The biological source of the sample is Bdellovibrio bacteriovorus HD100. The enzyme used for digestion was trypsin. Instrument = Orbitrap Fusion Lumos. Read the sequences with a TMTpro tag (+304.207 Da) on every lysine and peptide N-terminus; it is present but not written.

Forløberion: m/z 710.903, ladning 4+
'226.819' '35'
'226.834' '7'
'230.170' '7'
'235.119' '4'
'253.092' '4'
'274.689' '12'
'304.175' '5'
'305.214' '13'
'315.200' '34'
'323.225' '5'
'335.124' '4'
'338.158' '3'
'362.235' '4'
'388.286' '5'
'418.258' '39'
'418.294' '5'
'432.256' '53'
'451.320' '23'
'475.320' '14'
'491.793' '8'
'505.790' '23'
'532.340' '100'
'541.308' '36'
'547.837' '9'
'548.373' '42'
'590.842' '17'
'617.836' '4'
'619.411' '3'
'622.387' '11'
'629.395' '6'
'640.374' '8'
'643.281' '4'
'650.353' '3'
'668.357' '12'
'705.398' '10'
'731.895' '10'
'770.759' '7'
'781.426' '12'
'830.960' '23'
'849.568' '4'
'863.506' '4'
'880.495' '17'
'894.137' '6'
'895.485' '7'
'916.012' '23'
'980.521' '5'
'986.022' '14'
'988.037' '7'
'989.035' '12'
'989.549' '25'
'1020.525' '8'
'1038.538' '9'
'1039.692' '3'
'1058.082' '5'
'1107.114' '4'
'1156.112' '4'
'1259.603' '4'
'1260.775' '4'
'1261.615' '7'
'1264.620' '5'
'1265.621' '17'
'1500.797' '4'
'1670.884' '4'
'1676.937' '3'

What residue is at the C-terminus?
Lysine [K].

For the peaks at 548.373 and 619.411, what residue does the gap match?
Observed 71.038, residue mass 71.037, matched to alanine (A).

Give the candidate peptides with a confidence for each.
NLPPHFAVVVLDRDENTAPK (firm)

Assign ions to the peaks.
* 235.119 = PH internal
* 274.689 = y(2)^2+
* 305.214 = intact tag
* 432.256 = b(5)^2+
* 451.320 = y(1)
* 505.790 = b(6)^2+
* 532.340 = b(2)
* 541.308 = b(7)^2+
* 548.373 = y(2)
* 590.842 = b(8)^2+
* 617.836 = y(8)^2+
* 619.411 = y(3)
* 629.395 = b(3)
* 640.374 = b(9)^2+
* 731.895 = y(10)^2+
* 781.426 = y(11)^2+
* 830.960 = y(12)^2+
* 863.506 = b(5)
* 880.495 = y(13)^2+
* 916.012 = y(14)^2+
* 989.549 = y(15)^2+
* 1058.082 = y(16)^2+

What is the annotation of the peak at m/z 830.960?
At m/z 830.960: y(12)^2+, corresponding to the last 12 residues (VVLDRDENTAPK), charge 2+.

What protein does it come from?
Rhodanese domain-containing protein (Bd0460, Q6MQK6), residues 63 to 82.